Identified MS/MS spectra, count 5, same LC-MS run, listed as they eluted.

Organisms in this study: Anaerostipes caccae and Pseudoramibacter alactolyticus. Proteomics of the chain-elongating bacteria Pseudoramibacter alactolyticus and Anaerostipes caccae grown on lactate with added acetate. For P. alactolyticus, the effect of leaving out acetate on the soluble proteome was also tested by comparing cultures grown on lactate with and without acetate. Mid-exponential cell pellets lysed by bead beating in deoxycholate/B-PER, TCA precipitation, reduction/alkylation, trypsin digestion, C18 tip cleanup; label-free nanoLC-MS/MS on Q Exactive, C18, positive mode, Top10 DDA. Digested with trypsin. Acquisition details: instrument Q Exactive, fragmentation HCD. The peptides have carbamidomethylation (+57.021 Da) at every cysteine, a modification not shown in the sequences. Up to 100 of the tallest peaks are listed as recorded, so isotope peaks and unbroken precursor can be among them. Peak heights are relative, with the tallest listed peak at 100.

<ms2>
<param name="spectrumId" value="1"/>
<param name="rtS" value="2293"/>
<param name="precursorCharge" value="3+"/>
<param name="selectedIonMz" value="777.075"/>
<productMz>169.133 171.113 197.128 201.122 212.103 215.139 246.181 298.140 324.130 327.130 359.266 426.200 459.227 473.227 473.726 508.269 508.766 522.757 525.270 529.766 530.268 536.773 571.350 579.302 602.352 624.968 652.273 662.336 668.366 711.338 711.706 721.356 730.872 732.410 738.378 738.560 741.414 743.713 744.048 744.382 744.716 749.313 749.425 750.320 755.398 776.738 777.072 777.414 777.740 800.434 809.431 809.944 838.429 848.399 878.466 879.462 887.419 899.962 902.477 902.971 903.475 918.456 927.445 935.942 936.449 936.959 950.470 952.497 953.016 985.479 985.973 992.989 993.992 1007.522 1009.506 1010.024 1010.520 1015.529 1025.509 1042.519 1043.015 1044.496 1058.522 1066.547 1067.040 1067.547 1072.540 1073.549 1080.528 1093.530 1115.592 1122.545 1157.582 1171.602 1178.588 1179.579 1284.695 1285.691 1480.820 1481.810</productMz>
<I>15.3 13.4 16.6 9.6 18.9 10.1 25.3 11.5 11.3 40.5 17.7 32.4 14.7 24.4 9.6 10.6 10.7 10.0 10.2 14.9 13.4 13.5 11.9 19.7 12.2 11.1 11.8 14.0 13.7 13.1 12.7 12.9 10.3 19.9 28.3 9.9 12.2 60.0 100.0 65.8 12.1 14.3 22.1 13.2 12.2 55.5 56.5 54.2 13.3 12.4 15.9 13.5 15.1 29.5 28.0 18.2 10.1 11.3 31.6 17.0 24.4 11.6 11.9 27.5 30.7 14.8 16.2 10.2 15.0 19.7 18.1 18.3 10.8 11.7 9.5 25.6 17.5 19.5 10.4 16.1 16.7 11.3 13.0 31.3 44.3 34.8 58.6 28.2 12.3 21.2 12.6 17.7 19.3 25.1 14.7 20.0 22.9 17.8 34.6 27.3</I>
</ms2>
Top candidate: VPNDVADHPVLVGHEFAGDIVK as its M+1 isotope (prob. 99%)
Share of listed intensity explained: 63%
Cleavages seen: 17 of 21
Marked peaks:
mz,ion
169.133,a2
171.113,internal VA
197.128,b2
212.103,internal PN
246.181,y2
324.130,internal ADH
327.130,internal PND
359.266,y3
426.200,b4
473.227,b9++
473.726,b9++ 13C
508.269,y9++
508.766,y9++ 13C
522.757,b10++
525.270,b5
536.773,y10++
579.302,b11++
602.352,y6
711.338,b7
732.410,y14-NH3++
743.713,y21+++
744.048,y21+++ 13C
744.382,y21+++ 13C2
744.716,y21+++ 13C3
749.425,y7
776.738,p+++
777.072,p+++ 13C
800.434,y15-H2O++
809.431,y15++
848.399,b8
878.466,y8
879.462,y8 13C
902.477,y17++
902.971,y17++ 13C
903.475,y17++ 13C2
927.445,b9-H2O
985.479,b19++
985.973,b19++ 13C
1009.506,y19++
1015.529,y9
1044.496,b10
1066.547,y20++
1067.040,y20++ 13C
1067.547,y20++ 13C2
1072.540,y10
1073.549,y10 13C
1157.582,b11
1171.602,y11
1284.695,y12
1285.691,y12 13C
1480.820,y14

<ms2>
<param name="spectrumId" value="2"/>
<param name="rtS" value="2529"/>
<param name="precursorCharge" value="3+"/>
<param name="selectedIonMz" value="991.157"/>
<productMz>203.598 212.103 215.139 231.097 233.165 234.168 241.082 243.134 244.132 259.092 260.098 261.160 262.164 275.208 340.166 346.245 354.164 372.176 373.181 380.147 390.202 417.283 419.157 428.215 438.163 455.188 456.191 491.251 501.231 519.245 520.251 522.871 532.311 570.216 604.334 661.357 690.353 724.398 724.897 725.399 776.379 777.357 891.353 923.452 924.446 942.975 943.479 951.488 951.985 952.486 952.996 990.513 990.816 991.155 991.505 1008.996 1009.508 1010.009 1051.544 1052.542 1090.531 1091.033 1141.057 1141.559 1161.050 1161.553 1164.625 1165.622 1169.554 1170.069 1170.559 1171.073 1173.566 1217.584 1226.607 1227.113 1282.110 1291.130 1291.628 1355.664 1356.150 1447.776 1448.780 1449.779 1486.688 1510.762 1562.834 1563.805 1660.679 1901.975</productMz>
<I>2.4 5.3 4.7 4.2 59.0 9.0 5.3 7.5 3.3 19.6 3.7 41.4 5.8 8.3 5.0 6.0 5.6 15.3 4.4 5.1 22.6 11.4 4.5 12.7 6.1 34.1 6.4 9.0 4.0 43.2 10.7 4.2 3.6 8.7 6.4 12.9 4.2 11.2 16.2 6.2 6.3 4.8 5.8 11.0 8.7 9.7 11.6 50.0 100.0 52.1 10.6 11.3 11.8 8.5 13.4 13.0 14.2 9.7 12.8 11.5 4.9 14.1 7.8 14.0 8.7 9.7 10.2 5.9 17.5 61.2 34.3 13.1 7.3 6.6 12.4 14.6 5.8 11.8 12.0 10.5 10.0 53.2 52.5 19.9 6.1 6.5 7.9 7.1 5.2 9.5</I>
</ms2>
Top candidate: FIEEIGTYDPNQDPSVIKFDEDAAKK as its M+2 isotope (prob. 98%)
Share of listed intensity explained: 72%
Cleavages seen: 19 of 25
Marked peaks:
mz,ion
212.103,internal PN
215.139,internal IE-CO
231.097,internal EE-CO
233.165,a2
234.168,a2 13C
241.082,internal EE-H2O
243.134,internal IE
259.092,internal EE
260.098,internal EE 13C
261.160,b2
262.164,b2 13C
275.208,y2
346.245,y3
354.164,internal IEE-H2O
372.176,internal IEE
373.181,internal IEE 13C
380.147,internal TYD
390.202,b3
417.283,y4
455.188,internal DPNQ
456.191,internal DPNQ 13C
491.251,a4
501.231,b4-H2O
519.245,b4
520.251,b4 13C
532.311,y5
661.357,y6
724.398,y13++
724.897,y13++ 13C
725.399,y13++ 13C2
776.379,y7
923.452,y8
942.975,y17-NH3++
943.479,y17-NH3++ 13C
951.488,y17++
951.985,y17++ 13C
952.486,y17++ 13C2
952.996,y17++ 13C3
1008.996,y18++
1051.544,y9
1052.542,y9 13C
1090.531,y19++
1091.033,y19++ 13C
1141.057,y20++
1141.559,y20++ 13C
1161.050,y21-NH3++
1161.553,y21-NH3++ 13C
1164.625,y10
1165.622,y10 13C
1169.554,y21++
1217.584,y22-NH3++
1282.110,y23-NH3++
1447.776,y13
1448.780,y13 13C
1449.779,y13 13C2
1562.834,y14
1901.975,y17

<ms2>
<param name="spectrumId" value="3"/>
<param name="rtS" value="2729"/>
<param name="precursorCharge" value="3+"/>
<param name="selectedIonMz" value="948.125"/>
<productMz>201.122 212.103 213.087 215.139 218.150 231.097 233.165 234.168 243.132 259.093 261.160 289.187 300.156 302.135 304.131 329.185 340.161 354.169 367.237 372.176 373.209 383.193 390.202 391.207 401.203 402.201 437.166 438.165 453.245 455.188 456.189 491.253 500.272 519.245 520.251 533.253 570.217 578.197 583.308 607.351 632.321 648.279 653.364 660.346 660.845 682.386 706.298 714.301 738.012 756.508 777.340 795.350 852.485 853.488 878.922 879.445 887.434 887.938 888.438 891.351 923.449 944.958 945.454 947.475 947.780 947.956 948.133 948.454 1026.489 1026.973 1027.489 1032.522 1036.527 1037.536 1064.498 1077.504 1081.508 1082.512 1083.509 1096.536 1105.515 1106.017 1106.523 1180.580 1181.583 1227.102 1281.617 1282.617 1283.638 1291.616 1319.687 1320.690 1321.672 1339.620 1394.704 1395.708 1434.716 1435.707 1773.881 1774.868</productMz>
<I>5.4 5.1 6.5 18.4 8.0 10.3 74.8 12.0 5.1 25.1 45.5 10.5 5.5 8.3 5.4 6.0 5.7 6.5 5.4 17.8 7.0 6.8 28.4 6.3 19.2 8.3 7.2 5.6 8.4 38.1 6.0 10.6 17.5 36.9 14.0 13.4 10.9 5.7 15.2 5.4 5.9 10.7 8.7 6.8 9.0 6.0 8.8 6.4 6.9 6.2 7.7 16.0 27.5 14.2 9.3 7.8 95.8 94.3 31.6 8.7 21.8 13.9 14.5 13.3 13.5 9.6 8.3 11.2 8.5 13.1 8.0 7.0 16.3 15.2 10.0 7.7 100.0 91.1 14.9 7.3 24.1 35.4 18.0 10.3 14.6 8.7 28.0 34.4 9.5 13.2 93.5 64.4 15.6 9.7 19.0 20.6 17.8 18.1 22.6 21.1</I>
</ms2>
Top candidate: FIEEIGTYDPNQDPSVIKFDEDAAK as its M+1 isotope (prob. 99%)
Share of listed intensity explained: 60%
Cleavages seen: 16 of 24
Marked peaks:
mz,ion
201.122,y2-NH3
212.103,internal PN
213.087,internal DP
215.139,internal IE-CO
218.150,y2
231.097,internal EE-CO
233.165,a2
234.168,a2 13C
243.132,internal IE
259.093,internal EE
261.160,b2
289.187,y3
300.156,internal EIG
340.161,internal PNQ
372.176,internal IEE
390.202,b3
391.207,b3 13C
401.203,internal EIGT
437.166,internal GTYD
455.188,internal DPNQ
456.189,internal DPNQ 13C
491.253,a4
519.245,b4
520.251,b4 13C
533.253,y5
632.321,b5
648.279,y6
660.346,y12++
660.845,y12++ 13C
777.340,y7-H2O
795.350,y7
878.922,y16-NH3++
887.434,y16++
887.938,y16++ 13C
888.438,y16++ 13C2
923.449,y8
944.958,y17++
945.454,y17++ 13C
1026.489,y18++
1036.527,y9
1037.536,y9 13C
1105.515,y20++
1106.017,y20++ 13C
1106.523,y20++ 13C2
1319.687,y12
1320.690,y12 13C
1339.620,b24-NH3++
1434.716,y13
1435.707,y13 13C
1773.881,y16

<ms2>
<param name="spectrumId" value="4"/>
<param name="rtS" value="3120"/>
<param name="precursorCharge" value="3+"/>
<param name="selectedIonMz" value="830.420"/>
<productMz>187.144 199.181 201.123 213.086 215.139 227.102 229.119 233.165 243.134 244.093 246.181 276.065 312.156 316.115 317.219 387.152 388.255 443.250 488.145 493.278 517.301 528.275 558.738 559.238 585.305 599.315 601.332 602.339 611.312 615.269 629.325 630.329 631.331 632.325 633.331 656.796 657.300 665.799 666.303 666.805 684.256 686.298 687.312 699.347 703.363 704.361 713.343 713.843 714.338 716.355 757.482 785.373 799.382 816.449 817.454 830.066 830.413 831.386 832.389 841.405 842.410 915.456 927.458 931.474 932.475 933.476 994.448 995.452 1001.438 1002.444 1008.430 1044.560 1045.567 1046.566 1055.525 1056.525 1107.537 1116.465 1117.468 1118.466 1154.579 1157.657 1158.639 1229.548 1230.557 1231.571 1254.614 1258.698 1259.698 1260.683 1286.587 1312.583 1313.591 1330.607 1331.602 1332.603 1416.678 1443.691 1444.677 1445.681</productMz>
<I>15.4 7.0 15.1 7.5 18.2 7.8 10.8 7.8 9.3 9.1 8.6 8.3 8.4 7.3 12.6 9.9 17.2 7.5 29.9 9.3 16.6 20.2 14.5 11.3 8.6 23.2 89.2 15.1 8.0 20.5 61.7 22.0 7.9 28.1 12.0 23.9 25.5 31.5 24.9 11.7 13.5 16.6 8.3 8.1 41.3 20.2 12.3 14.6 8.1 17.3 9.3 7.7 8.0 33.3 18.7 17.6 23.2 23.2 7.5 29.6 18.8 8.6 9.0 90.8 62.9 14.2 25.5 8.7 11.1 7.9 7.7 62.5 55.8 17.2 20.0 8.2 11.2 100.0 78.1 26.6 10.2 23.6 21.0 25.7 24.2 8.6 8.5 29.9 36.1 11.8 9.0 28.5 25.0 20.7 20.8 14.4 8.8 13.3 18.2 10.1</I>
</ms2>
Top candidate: LREETPDCDITLIDLADEAAVK as its M+2 isotope (prob. 99%)
Share of listed intensity explained: 77%
Cleavages seen: 16 of 21
Marked peaks:
mz,ion
187.144,internal IT-CO
201.123,internal DI-CO
213.086,internal PD
215.139,internal IT
229.119,internal DI
246.181,y2
276.065,internal DC
316.115,internal ADE
317.219,y3
387.152,internal ADEA
388.255,y4
443.250,internal DITL
488.145,internal PDCD
517.301,y5
528.275,b4
558.738,b9++
559.238,b9++ 13C
601.332,a5
602.339,a5 13C
611.312,b5-H2O
629.325,b5
630.329,b5 13C
631.331,b5 13C2
632.325,y6
633.331,y6 13C
656.796,b11-H2O++
657.300,b11-H2O++ 13C
665.799,b11++
666.303,b11++ 13C
666.805,b11++ 13C2
703.363,y7
704.361,y7 13C
713.343,b12-H2O++
713.843,b12-H2O++ 13C
714.338,b12-H2O++ 13C2
816.449,y8
817.454,y8 13C
841.405,b7
842.410,b7 13C
931.474,y9
932.475,y9 13C
933.476,y9 13C2
1001.438,b8
1002.444,b8 13C
1044.560,y10
1045.567,y10 13C
1046.566,y10 13C2
1116.465,b9
1117.468,b9 13C
1118.466,b9 13C2
1157.657,y11
1229.548,b10
1230.557,b10 13C
1258.698,y12
1259.698,y12 13C
1312.583,b11-H2O
1313.591,b11-H2O 13C
1330.607,b11
1331.602,b11 13C
1332.603,b11 13C2
1443.691,b12

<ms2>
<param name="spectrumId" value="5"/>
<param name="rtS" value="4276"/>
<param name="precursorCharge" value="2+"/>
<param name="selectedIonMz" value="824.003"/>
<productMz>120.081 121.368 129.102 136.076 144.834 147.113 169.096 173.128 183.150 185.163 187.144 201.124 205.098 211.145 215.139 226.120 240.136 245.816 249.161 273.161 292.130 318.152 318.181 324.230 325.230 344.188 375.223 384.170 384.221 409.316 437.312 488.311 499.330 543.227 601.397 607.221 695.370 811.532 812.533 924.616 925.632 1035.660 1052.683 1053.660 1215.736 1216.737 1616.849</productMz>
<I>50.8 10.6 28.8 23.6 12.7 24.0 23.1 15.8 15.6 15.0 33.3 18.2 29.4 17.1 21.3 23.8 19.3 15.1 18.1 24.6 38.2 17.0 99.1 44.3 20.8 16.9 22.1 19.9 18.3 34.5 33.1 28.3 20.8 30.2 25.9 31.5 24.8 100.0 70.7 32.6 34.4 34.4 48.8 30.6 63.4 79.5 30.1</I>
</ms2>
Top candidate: FGILYQLPILIVEK as its M+1 isotope (prob. 99%)
Share of listed intensity explained: 62%
Cleavages seen: 10 of 13
Marked peaks:
mz,ion
120.081,Imm-F
129.102,y1-H2O
136.076,Imm-Y
147.113,y1
183.150,internal LP-CO
205.098,b2
211.145,internal LP
292.130,internal YQ
318.181,b3
324.230,internal LPI
325.230,internal LPI 13C
375.223,y3
437.312,internal LPIL
488.311,y4
601.397,y5
811.532,y7
812.533,y7 13C
924.616,y8
1035.660,y9-NH3
1052.683,y9
1215.736,y10
1216.737,y10 13C